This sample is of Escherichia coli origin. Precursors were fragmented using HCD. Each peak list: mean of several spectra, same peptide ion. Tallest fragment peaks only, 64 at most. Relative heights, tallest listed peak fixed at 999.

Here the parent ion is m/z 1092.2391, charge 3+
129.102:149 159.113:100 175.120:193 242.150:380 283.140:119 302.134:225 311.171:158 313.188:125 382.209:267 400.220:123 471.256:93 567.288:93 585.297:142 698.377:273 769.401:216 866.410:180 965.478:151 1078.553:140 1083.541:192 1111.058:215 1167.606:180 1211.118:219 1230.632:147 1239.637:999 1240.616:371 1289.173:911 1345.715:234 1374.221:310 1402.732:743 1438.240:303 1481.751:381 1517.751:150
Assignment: VAAASAGGIVGSLSQSQLGN(deam)LGEKLVNSQFSQR
Match probability: 90%
Mods: deamidation on N20
Order taken from the database: V1-A3, S14-K24, N27-Q32
Peak labels: 1239.64 -> y23++; 1289.17 -> y24++; 1402.73 -> y27++; 1481.75 -> y29++; 242.15 -> b3; 1374.22 -> y26++; 1438.24 -> y28++; 698.38 -> b9; 382.21 -> b5-H2O; 1345.72 -> y25++; 1211.12 -> y22++; 1111.06 -> y20++; 175.12 -> y1; 866.41 -> y7; 1167.61 -> y21++; 965.48 -> y8; 1230.63 -> y23-H2O++; 585.30 -> b8; 1078.55 -> y9; 313.19 -> b4; 400.22 -> b5; 567.29 -> b8-H2O; 471.26 -> b6